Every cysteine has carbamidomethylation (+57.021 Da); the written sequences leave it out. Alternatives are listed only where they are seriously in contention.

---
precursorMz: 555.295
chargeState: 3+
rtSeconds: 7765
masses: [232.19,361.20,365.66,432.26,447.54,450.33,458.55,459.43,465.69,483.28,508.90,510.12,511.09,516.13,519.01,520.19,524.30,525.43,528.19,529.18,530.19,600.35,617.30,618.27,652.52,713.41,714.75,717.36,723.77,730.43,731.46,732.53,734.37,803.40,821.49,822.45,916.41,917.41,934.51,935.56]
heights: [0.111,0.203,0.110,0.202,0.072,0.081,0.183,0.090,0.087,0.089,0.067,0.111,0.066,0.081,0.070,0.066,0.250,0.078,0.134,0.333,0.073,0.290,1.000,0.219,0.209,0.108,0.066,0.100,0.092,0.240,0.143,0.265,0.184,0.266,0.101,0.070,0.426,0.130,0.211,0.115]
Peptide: LSVR(+10)DALGAQNASGER(+10)
Match probability: 80%
Alternatives: anything else (20%)
Measured neutral mass: 1662.863 Da
Interpreted peaks: b9++ 447.54; y9++ 450.33; y4 458.55; y5 529.18; y5 isotope 530.19; b6 652.52; y14++ 732.53

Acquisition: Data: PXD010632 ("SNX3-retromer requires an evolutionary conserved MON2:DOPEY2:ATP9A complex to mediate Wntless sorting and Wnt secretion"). Sample species: Homo sapiens. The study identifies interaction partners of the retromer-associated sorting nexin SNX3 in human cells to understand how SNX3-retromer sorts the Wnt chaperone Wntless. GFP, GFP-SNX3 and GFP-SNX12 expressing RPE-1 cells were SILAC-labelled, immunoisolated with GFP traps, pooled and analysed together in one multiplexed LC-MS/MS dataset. Conditions of this sample: strain: RPE-1; material: cell lysate; extract: GFP nanotrap immunoprecipitation; silac channels: GFP (light), GFP-SNX3 (medium), GFP-SNX12 (heavy). Proteins were cut into peptides with trypsin. The fragmentation method was CID, and the measurements were made on LTQ Orbitrap Velos. Fragment tolerance: 0.5 m/z.